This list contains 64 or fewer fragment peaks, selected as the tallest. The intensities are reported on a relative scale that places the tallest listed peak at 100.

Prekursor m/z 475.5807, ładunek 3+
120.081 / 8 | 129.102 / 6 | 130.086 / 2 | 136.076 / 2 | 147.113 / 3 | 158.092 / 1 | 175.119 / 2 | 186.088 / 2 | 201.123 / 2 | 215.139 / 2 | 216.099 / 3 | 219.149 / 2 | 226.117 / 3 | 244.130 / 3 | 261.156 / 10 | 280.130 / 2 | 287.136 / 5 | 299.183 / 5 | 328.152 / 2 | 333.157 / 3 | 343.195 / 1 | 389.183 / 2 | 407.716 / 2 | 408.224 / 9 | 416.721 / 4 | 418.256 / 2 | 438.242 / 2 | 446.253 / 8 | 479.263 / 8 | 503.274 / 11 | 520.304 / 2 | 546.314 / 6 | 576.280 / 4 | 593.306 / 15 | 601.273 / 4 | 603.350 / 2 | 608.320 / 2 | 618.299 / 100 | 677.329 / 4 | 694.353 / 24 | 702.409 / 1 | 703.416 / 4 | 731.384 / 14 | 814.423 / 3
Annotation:
- 147.11: y1 +K
- 261.16: y2 +N
- 408.22: y3 +F
- 479.26: y4 +A
- 593.31: y5 +N
- 694.35: y6 +T
- 299.18: b3 +RAA
- 446.25: b4 +F
- 503.27: b5 +G
- 618.30: b6 +D
- 731.38: b7 +I
- 416.72: b8++ +T
- 129.10: y1-H2O
- 130.09: y1-NH3
- 244.13: y2-NH3
- 576.28: y5-NH3
- 677.33: y6-NH3
- 601.27: b6-NH3
- 814.42: b8-H2O
- 407.72: b8-H2O++
- 418.26: a4
- 158.09: int NA-CO
- 186.09: int NA
- 215.14: int IT
- 216.10: int TN
- 287.14: int TNA
- 333.16: int NAF
- 120.08: imm. F
Suggested sequence: RAAFGDITNAFNK 99%
Modified residues: none
Molecular formula: C63H97N19O19
Precursor mass error: -0.4 ppm
Bonds covered: 10 of 12

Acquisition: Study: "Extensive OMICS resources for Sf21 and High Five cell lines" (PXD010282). The study covers Spodoptera frugiperda and Trichoplusia ni. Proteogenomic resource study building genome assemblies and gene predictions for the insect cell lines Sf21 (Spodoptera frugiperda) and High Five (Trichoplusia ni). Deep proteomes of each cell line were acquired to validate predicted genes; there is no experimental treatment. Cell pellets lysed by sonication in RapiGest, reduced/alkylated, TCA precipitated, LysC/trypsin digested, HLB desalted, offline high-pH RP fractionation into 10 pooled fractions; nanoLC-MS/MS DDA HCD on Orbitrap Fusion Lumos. Sample conditions: strain: High Five; material: cells; extract: tryptic peptides, high pH reversed-phase prefractionated; method: MaxQuant Andromeda peak list, HCD FTMS. Peptides were generated by digestion with trypsin. Fragment peaks have been charge-reduced to 1+ wherever their charge could be determined.